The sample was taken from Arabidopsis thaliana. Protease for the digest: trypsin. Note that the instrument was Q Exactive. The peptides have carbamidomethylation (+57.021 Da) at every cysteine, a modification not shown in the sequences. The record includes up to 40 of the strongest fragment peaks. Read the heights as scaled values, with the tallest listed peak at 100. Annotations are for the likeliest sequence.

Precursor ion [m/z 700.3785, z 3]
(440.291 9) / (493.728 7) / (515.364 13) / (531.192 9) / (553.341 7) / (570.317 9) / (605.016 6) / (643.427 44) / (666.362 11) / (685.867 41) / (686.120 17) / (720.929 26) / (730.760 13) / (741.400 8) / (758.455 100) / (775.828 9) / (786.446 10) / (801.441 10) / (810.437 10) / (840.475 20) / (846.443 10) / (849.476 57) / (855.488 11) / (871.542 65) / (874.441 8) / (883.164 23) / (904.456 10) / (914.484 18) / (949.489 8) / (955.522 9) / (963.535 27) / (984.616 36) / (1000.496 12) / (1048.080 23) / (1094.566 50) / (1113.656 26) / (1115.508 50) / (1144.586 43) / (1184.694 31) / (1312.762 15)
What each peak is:
b8 2+: 493.728
y4: 515.364
y5: 643.427
y12 2+: 720.929
y6: 758.455
y14-H2O 2+: 840.475
y14 2+: 849.476
y7: 871.542
y16 2+: 963.535
y8: 984.616
y9: 1113.656
b9: 1115.508
y10: 1184.694
y11: 1312.762
Possible peptides:
* [Acetyl]-MDIEQKQAEIIDQLVKR (99%)
Chemical formula: C90H155N25O30S
Calculated monoisotopic mass: 2098.1092 Da
Matched intensity: 57%
Bonds covered: 11 of 16
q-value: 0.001
Residues the ladder does not order: D2-I3, E4-Q5, L14-R17